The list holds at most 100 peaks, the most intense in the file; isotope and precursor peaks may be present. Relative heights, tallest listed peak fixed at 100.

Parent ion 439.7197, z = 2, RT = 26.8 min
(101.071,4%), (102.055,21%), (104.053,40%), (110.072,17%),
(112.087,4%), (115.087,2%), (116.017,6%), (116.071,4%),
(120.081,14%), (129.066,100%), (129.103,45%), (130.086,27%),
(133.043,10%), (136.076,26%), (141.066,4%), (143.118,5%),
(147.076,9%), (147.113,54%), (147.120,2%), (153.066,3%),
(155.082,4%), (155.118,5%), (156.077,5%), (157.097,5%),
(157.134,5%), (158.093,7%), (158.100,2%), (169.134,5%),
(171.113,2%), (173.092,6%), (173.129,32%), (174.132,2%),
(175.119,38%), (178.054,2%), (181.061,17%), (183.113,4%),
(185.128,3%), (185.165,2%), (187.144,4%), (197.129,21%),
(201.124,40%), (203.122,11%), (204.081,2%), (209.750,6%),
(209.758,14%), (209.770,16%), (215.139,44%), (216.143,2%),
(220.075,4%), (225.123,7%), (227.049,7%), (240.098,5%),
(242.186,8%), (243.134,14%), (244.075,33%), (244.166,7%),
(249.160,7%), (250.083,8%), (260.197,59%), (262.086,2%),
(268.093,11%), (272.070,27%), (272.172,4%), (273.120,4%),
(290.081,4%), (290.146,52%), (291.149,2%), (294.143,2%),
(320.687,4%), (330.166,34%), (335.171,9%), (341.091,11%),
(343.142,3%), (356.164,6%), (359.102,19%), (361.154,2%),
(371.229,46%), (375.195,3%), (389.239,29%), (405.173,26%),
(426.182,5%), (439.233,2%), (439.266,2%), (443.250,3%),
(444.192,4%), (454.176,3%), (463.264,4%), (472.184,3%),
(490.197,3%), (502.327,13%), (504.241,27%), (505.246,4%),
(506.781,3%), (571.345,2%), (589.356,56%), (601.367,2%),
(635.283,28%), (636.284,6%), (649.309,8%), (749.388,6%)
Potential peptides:
#1 EC[Carbamidomethyl]SIELK (almost certain)
Mods: carbamidomethylation on C2
Calculated mass: 877.4215 Da
Precursor mass error: +3.8 ppm
Bond coverage: 6 of 6
Measured neutral mass: 877.425 Da
Marked peaks: {"102.055": "a1", "129.103": "y1-H2O", "130.086": "y1-NH3", "133.043": "C(cam) immonium", "147.113": "y1", "242.186": "y2-H2O", "260.197": "y2", "262.086": "a2", "272.070": "b2-H2O", "290.081": "b2", "330.166": "internal SIE", "343.142": "internal C[Carbamidomethyl]SI-H2O", "359.102": "b3-H2O", "361.154": "internal C[Carbamidomethyl]SI", "371.229": "y3-H2O", "375.195": "y6^2", "389.239": "y3", "443.250": "internal SIEL", "472.184": "b4-H2O", "490.197": "b4", "502.327": "y4", "571.345": "y5-H2O", "589.356": "y5", "749.388": "y6"}

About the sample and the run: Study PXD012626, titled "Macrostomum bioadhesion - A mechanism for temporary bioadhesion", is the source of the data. Source organism: Macrostomum lignano. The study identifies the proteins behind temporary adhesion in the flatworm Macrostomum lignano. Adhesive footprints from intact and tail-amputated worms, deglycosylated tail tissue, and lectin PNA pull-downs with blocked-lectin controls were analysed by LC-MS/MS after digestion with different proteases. The sample: strain: DV1; material: tail tissue; extract: deglycosylated. Proteins were cut into peptides with trypsin. Data were collected with HCD fragmentation on Q Exactive.